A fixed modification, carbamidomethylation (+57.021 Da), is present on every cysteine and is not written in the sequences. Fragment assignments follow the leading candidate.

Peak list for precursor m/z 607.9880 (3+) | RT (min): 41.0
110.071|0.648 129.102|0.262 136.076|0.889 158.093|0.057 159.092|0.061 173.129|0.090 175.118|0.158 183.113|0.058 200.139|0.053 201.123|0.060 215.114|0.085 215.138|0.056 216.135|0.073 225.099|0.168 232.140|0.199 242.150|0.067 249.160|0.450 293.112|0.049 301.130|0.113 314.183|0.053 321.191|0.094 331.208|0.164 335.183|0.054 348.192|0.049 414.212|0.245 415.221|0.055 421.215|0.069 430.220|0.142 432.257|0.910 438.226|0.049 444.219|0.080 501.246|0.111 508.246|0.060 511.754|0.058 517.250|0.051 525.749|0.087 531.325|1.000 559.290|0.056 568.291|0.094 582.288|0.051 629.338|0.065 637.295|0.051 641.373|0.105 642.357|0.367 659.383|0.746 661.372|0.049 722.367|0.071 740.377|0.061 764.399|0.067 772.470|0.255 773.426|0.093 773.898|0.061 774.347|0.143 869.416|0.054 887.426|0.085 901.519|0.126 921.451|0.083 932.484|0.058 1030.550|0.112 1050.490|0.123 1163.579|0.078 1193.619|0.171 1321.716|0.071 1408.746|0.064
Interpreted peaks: [(175.118, "y1"), (232.140, "y2"), (331.208, "y3"), (432.257, "y4"), (531.325, "y5"), (659.383, "y6"), (772.470, "y7"), (901.519, "y8"), (1030.550, "y9"), (1193.619, "y10"), (1321.716, "y11"), (1408.746, "y12"), (414.212, "b3"), (501.246, "b4"), (629.338, "b5"), (921.451, "b7"), (1050.490, "b8"), (525.749, "b8^2"), (1163.579, "b9"), (582.288, "b9^2"), (158.093, "y1-17"), (215.114, "y2-17"), (314.183, "y3-17"), (641.373, "y6-18"), (642.357, "y6-17"), (321.191, "y6-18^2"), (764.399, "y13-18^2"), (249.160, "a2"), (173.129, "int(VT-28)"), (183.113, "int(VT-18)"), (201.123, "int(VT)"), (216.135, "int(SK)"), (225.099, "int(HS)"), (242.150, "int(LQ)"), (293.112, "int(YE)"), (301.130, "int(YH)"), (110.071, "imm H"), (136.076, "imm Y")]
Peptide call: LYHSKYEELQVTVGR (99%)
Modified residues: none; Elemental formula: C82H128N22O25; Monoisotopic mass: 1820.9421 Da; Precursor mass error: +0.0 ppm; Cleavages seen: 12 of 14; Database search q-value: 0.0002; Taxon: Homo sapiens; Neutral mass: 1820.942 Da; Termini: one end was not made by the enzyme

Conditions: In terms of species, the sample is from Homo sapiens. The sample: material: urine; method: Orbitrap Exploris 480, FAIMS 3 compensation voltages, 180 min gradient. enzyme=trypsin. Peptide fragmentation: HCD.